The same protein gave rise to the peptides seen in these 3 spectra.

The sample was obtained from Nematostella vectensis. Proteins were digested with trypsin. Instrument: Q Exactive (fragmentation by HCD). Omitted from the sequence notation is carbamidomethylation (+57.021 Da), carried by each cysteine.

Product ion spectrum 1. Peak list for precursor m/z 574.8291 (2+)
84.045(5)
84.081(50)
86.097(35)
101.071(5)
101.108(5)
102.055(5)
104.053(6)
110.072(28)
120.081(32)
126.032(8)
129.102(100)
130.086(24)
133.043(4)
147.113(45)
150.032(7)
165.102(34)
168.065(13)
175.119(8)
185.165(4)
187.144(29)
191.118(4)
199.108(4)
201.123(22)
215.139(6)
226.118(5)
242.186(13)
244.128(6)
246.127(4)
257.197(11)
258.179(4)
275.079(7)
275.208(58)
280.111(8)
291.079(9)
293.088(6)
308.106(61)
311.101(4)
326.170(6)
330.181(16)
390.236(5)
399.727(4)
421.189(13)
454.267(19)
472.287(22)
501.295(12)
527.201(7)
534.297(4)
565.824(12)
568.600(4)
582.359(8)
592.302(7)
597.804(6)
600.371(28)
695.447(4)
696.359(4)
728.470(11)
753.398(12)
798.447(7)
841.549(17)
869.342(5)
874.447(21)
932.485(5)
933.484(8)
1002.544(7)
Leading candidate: FCIKPIDKK
Confidence: secure
Peak labels:
imm K-NH3: 84.081
imm L/I: 86.097
imm K: 101.108
imm F: 120.081
y1-H2O: 129.102
y1-NH3: 130.086
imm C(cam): 133.043
y1: 147.113
internal IK: 242.186
internal DK: 244.128
y2-H2O: 257.197
y2-NH3: 258.179
y2: 275.208
a2: 280.111
b2: 308.106
internal PID: 326.170
y3: 390.236
b3: 421.189
internal KPID: 454.267
y8++: 501.295
precursor-H2O++: 565.824
y5-H2O: 582.359
y5: 600.371
y6: 728.470
y7: 841.549
b7: 874.447
b8: 1002.544

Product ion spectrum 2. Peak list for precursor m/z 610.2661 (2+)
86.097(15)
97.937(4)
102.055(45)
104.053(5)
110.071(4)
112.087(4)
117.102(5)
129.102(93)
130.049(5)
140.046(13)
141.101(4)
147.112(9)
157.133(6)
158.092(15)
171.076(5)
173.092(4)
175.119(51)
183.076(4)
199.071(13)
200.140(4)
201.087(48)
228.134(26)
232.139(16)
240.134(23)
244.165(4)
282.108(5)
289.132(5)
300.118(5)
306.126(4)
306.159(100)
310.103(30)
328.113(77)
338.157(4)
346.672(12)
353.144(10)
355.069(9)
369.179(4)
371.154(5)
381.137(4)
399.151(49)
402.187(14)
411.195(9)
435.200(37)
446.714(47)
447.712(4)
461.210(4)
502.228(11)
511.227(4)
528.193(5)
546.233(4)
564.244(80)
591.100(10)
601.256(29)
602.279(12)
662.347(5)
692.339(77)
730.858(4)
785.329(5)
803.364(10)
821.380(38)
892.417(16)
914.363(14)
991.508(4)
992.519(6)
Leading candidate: [-17.0265]-QSEAEKEEMR
Confidence: secure
Peak labels:
imm E: 102.055
imm M: 104.053
imm R-NH3: 112.087
y1-NH3: 158.092
a2: 171.076
internal EA-CO: 173.092
y1: 175.119
internal EA-H2O: 183.076
b2: 199.071
internal EA: 201.087
y2-NH3: 289.132
a3: 300.118
y2: 306.159
b3-H2O: 310.103
b3: 328.113
y5-NH3++: 338.157
y5++: 346.672
a4: 371.154
b4-H2O: 381.137
b4: 399.151
y6-H2O++: 402.187
y6++: 411.195
y3: 435.200
y7++: 446.714
y8-H2O++: 502.228
b5: 528.193
y4-H2O: 546.233
y4: 564.244
precursor-H2O++: 601.256
y5: 692.339
b7: 785.329
y6-H2O: 803.364
y6: 821.380
y7: 892.417
b8: 914.363

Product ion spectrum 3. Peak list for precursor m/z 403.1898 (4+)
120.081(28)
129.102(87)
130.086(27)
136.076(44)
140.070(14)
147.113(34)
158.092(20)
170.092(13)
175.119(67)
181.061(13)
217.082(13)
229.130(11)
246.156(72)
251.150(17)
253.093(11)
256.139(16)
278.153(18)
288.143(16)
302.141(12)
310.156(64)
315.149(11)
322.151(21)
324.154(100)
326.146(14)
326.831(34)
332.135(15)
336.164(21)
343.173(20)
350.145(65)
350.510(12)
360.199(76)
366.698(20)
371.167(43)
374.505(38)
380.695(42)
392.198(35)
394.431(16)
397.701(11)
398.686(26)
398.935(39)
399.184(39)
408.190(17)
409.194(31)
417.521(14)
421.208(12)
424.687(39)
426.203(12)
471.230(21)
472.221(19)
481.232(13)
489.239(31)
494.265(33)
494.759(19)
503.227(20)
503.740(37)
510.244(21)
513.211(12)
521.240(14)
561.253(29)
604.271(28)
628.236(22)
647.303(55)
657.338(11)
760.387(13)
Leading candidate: [-17.0265]-QTHYDKLHDENAR
Confidence: secure
Peak labels:
imm Y: 136.076
y1-NH3: 158.092
y1: 175.119
y2-NH3: 229.130
y2: 246.156
internal LH: 251.150
internal HD: 253.093
a3: 322.151
b3-H2O: 332.135
b8+++: 336.164
y3-NH3: 343.173
b3: 350.145
y3: 360.199
y6++: 371.167
b9+++: 374.505
precursor-H2O++++: 398.686
precursor-NH3++++: 398.935
precursor-NH3++++ iso1: 399.184
b10+++: 417.521
b7-H2O++: 426.203
y4-H2O: 471.230
y4-NH3: 472.221
y4: 489.239
b8++: 503.740
b4: 513.211
b9++: 561.253
y5: 604.271
b5: 628.236

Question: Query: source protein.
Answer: FERM domain-containing protein (NEMVEDRAFT_v1g247943, A7SXF9).

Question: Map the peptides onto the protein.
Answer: FCIKPIDKK (257-265), QSEAEKEEMR (348-357), QTHYDKLHDENAR (542-554).

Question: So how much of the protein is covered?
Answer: Coverage by residue: 32 of 581 (6%).